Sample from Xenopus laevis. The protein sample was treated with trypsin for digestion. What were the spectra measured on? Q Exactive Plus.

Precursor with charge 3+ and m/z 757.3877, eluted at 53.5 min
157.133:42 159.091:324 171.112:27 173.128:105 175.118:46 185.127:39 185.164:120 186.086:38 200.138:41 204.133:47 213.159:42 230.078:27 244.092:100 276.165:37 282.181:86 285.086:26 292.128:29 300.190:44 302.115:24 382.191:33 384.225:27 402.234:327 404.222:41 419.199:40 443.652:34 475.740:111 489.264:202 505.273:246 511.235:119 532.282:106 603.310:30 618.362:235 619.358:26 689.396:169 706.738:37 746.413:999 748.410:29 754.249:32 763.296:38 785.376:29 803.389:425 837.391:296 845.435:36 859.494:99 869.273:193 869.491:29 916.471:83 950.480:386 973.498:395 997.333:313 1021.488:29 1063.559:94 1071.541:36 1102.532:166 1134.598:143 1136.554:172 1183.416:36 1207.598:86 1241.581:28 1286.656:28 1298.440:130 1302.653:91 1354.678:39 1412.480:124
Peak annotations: 204.133 (y2), 402.234 (y4), 489.264 (y5), 803.389 (y8), 916.471 (y9), 973.498 (y10), 1136.554 (y11), 1207.598 (y12), 382.191 (b3), 511.235 (b4), 837.391 (b8), 419.199 (b8²⁺), 950.480 (b9), 475.740 (b9²⁺), 1063.559 (b10), 532.282 (b10²⁺), 1134.598 (b11), 1354.678 (b13), 384.225 (y4-H2O), 785.376 (y8-H2O), 1302.653 (y13-H2O), 157.133 (int. AL-CO), 171.112 (int. GI), 185.127 (int. AL), 186.086 (int. GQ), 292.128 (int. AYG)
Top candidate: MIHEPSAALLAYGIGQESPTGK
How sure: very high
Molecular formula: C100H160N26O32S; Theoretical neutral mass: 2269.1413 Da; Cleavages seen: 12 of 21; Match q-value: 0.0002; Precursor neutral mass: 2269.141 Da; Stretches of unproven order: M1-H3, P5-A8, G15-E17, P19-T20, G21-K22
Another precursor seems to contribute: LVSIGAEEIVDGNAK (2+, m/z 757.91): 213.159 (b2), 300.190 (b3), 603.310 (y6), 845.435 (y8), 1102.532 (y11)